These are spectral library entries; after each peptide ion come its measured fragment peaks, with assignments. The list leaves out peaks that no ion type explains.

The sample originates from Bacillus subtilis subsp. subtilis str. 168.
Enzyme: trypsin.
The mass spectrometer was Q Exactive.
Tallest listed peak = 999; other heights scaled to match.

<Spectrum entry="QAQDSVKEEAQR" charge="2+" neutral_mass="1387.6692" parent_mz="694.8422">
<peaks>
<pt x="101.0714" rel_int="573" ann="a_1"/>
<pt x="172.1084" rel_int="493" ann="a_2"/>
<pt x="175.1186" rel_int="468" ann="y_1"/>
<pt x="182.0927" rel_int="378" ann="b_2-H2O"/>
<pt x="200.1027" rel_int="545" ann="b_2"/>
<pt x="303.1747" rel_int="240" ann="y_2"/>
<pt x="311.1348" rel_int="338" ann="b_3-NH3"/>
<pt x="374.2165" rel_int="470" ann="y_3"/>
<pt x="426.1654" rel_int="267" ann="b_4-NH3"/>
<pt x="632.2980" rel_int="692" ann="y_5"/>
<pt x="760.3948" rel_int="999" ann="y_6"/>
<pt x="946.4844" rel_int="538" ann="y_8"/>
<pt x="1061.5125" rel_int="750" ann="y_9"/>
</peaks>
</Spectrum>
Assignment confidence: confident

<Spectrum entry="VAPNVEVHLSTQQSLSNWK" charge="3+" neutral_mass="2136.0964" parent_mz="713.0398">
<peaks>
<pt x="101.0719" rel_int="73" ann="Q immonium"/>
<pt x="110.0723" rel_int="164" ann="H immonium"/>
<pt x="129.1033" rel_int="106" ann="y_1-H2O"/>
<pt x="143.1189" rel_int="567" ann="a_2"/>
<pt x="147.1137" rel_int="131" ann="y_1"/>
<pt x="159.0927" rel_int="177" ann="W immonium"/>
<pt x="171.1140" rel_int="314" ann="b_2"/>
<pt x="184.1092" rel_int="113" ann="int(PN-CO)"/>
<pt x="212.1045" rel_int="548" ann="int(PN)"/>
<pt x="214.1200" rel_int="50" ann="int(NV)"/>
<pt x="230.1147" rel_int="63" ann="int(TQ)"/>
<pt x="251.1519" rel_int="49" ann="int(HL)"/>
<pt x="311.1733" rel_int="172" ann="int(PNV)"/>
<pt x="333.1950" rel_int="164" ann="y_2"/>
<pt x="343.1621" rel_int="55" ann="int(NVE)"/>
<pt x="366.1785" rel_int="50" ann="int(EVH)"/>
<pt x="440.2167" rel_int="194" ann="int(PNVE)"/>
<pt x="447.2365" rel_int="81" ann="y_3"/>
<pt x="465.2456" rel_int="45" ann="int(VEVH)"/>
<pt x="534.2711" rel_int="226" ann="y_4"/>
<pt x="539.2863" rel_int="179" ann="int(PNVEV)"/>
<pt x="647.3555" rel_int="121" ann="y_5"/>
<pt x="676.3445" rel_int="471" ann="int(PNVEVH)"/>
<pt x="734.3875" rel_int="279" ann="y_6"/>
<pt x="764.3948" rel_int="62" ann="y_13++"/>
<pt x="845.4183" rel_int="88" ann="y_7-NH3"/>
<pt x="862.4491" rel_int="194" ann="y_7"/>
<pt x="973.4786" rel_int="49" ann="y_8-NH3"/>
<pt x="990.5049" rel_int="92" ann="y_8"/>
<pt x="1091.5623" rel_int="69" ann="y_9"/>
<pt x="1178.5875" rel_int="202" ann="y_10"/>
<pt x="1291.6682" rel_int="132" ann="y_11"/>
<pt x="1428.7279" rel_int="164" ann="y_12"/>
<pt x="1755.9088" rel_int="220" ann="y_15"/>
<pt x="1852.9366" rel_int="91" ann="y_16-NH3"/>
<pt x="1869.9575" rel_int="439" ann="y_16"/>
<pt x="1949.9897" rel_int="164" ann="y_17-NH3"/>
<pt x="1967.0122" rel_int="999" ann="y_17"/>
<pt x="2038.0396" rel_int="42" ann="y_18"/>
</peaks>
</Spectrum>
Assignment confidence: confident